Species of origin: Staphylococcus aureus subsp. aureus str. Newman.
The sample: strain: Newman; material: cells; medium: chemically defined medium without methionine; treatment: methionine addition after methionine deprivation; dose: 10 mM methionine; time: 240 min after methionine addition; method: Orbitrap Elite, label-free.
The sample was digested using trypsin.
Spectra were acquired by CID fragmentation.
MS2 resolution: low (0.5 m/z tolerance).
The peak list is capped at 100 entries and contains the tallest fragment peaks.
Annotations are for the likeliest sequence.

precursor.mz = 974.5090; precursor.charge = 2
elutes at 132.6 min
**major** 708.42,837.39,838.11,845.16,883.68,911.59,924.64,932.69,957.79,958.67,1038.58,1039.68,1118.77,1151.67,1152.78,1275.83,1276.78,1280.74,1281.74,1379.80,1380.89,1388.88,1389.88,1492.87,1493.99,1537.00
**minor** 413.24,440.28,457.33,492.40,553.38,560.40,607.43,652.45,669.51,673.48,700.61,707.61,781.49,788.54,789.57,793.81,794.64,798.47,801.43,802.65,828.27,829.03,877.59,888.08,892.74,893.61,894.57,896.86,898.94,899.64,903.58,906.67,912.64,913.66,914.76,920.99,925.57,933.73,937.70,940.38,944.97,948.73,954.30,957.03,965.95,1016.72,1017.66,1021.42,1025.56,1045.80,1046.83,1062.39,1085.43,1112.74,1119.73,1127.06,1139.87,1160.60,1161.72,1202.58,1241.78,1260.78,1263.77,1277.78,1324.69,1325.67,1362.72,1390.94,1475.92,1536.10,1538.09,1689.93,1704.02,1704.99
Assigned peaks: 700.61 is y6, 801.43 is y7, 932.69 is y8, 1045.80 is y9, 1160.60 is y10, 1275.83 is y11, 1388.88 is y12, 1536.10 is y13, 837.39 is y14²⁺, 413.24 is b3, 560.40 is b4, 673.48 is b5, 788.54 is b6, 903.58 is b7, 1016.72 is b8, 1362.72 is b11, 1475.92 is b12, 965.95 is parent-H2O²⁺, 933.73 is y8+i, 1161.72 is y10+i
Proposed peptide: FQHFIDDIMTNLNVIK
Reliability: 90%
Modified residues: none | Molecular formula: C89H138N22O25S | Precursor mass error: +5.7 ppm | Cleavages seen: 11 of 15 | Taxon: Staphylococcus aureus | Neutral mass: 1947.003 Da | Residues whose order the peaks leave open: F1-Q2, N13-K16